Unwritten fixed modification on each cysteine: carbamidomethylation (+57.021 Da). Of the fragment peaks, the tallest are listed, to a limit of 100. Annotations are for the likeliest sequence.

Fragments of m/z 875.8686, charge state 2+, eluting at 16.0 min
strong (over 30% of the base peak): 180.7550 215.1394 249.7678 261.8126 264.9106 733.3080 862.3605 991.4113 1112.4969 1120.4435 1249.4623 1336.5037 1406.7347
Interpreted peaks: 733.3080 y7, 862.3605 y8, 991.4113 y9, 1120.4435 y10, 1249.4623 y11, 1336.5037 y12, 215.1394 a2
Candidate: EITASEEEEGEGEGER (confidence 0.90)
Modifications: none; Chemical formula: C68H107N19O35; Intensity explained: 65%; Bonds covered: 6 of 15; Neutral mass: 1749.723 Da; Stretches of unproven order: E1-A4, G10-R16

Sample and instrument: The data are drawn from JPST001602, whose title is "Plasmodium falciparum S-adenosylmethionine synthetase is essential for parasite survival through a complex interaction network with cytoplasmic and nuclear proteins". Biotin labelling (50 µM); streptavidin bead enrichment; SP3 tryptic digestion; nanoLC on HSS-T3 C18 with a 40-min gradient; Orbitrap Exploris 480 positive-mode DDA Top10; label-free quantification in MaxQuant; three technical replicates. Protein cleavage by trypsin. Fragmentation type: HCD.